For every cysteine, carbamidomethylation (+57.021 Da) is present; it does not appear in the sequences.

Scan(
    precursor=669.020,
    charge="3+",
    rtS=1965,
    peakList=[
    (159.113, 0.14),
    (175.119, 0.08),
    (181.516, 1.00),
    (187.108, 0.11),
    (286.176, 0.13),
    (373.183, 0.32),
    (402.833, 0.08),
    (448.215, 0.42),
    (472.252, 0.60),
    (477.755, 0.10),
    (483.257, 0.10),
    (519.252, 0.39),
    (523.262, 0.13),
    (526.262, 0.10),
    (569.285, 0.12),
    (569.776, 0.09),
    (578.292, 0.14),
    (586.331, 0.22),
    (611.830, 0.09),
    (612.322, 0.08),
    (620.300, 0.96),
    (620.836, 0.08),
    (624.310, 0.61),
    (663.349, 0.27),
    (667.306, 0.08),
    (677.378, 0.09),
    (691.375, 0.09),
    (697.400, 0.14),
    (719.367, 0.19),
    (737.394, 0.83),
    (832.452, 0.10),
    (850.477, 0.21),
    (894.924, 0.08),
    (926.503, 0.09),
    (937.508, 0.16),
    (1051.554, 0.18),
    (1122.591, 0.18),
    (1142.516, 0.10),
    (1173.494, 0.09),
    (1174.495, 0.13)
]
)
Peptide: RTDVPKGEANSIITSFNR
Estimated probability: 99%
PTMs: none | Theoretical neutral mass: 2004.0389 Da | Share of listed intensity explained: 49% | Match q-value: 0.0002 | Neutral mass: 2004.038 Da | Order not shown by the fragments: R1-D3, P5-K6, G7-E8, S15-N17
Labelled peaks:
- 175.12: y1
- 523.26: y4
- 624.31: y5
- 737.39: y6
- 850.48: y7
- 937.51: y8
- 1051.55: y9
- 1122.59: y10
- 373.18: b3
- 472.25: b4
- 697.40: b6
- 477.76: b9++
- 578.29: b11++
- 691.38: b13++
- 526.26: b10-NH3++
- 569.29: b11-H2O++
- 569.78: b11-NH3++
- 663.35: p-NH3+++
- 483.26: int(PKGEA)

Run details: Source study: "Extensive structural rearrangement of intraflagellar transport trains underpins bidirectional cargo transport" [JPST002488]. The biological source of the sample is Chlamydomonas reinhardtii. Recorded for this sample: strain: CC-4422 (dhc1b-3, mt+); genotype: dhc1b-3 temperature-sensitive dynein-2 heavy chain mutant; material: cilia; treatment: 34 °C for 10 hours, in situ DSSO cross-linking; medium: Tris-acetate-phosphate (TAP); extract: DSSO cross-linked peptides, size exclusion chromatography fraction; fraction: SEC C4. Enzyme used for proteolysis: trypsin. Recorded on Orbitrap Eclipse.